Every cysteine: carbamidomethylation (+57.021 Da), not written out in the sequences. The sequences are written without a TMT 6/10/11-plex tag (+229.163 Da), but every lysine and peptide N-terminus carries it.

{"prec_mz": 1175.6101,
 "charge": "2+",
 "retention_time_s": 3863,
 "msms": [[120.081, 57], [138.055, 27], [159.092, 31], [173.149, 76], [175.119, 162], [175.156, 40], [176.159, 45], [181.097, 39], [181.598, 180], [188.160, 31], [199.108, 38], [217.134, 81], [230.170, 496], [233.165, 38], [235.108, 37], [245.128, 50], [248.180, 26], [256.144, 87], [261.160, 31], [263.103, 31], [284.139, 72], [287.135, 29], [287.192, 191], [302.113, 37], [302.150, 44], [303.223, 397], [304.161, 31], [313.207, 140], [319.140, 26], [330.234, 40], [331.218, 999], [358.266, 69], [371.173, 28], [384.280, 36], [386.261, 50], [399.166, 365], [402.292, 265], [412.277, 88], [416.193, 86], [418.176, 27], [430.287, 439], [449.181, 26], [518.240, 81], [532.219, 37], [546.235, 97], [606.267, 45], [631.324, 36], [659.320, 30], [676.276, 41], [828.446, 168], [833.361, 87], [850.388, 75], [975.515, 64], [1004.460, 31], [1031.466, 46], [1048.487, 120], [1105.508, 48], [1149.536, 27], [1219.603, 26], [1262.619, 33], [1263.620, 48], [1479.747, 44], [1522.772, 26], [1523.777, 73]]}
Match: TVPWDFLLTPTPFGNMER 99%
PTMs: only the fixed ones
Chemical formula: C107[13C]4H165N24[15N]O29S
Calculated monoisotopic mass: 2349.2030 Da
Error: +1.1 ppm
Bonds covered: 11 of 17
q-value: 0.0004
From protein: Transmembrane protein 132B (Tmem132b, A0A0G2K3D9)
Stretches of unproven order: P3-D5, P10-T11, P12-F13, G14-M16
Fragment annotation:
175.12	y1
304.16	y2
606.27	y5
850.39	y7
1048.49	y9
1149.54	y10
1262.62	y11
1522.77	y13
331.22	b1
430.29	b2
828.45	b5
975.52	b6
287.14	y2-17
418.18	y3-17
532.22	y4-17
833.36	y7-17
1031.47	y9-17
412.28	b2-18
303.22	a1
402.29	a2
181.10	int. TP-18
199.11	int. TP
217.13	int. PF-28
233.17	int. FL-28
235.11	int. DF-28
245.13	int. PF
256.14	int. PW-28
261.16	int. FL
263.10	int. DF
284.14	int. PW
302.11	int. WD
302.15	int. PFG
319.14	int. FGN
399.17	int. PWD
416.19	int. PFGN
449.18	int. WDF
546.24	int. PWDF
659.32	int. PWDFL
676.28	int. PFGNME
120.08	F immonium
159.09	W immonium
230.17	cleaved tag
1263.62	y11 13C

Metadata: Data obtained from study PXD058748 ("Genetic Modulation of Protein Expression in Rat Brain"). organism=Rattus norvegicus. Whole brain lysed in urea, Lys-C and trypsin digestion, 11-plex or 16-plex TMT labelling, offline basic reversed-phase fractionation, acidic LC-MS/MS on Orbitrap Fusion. Sample details: material: whole brain. Proteins were cut into peptides with trypsin. Instrument and fragmentation method: Orbitrap Fusion, HCD.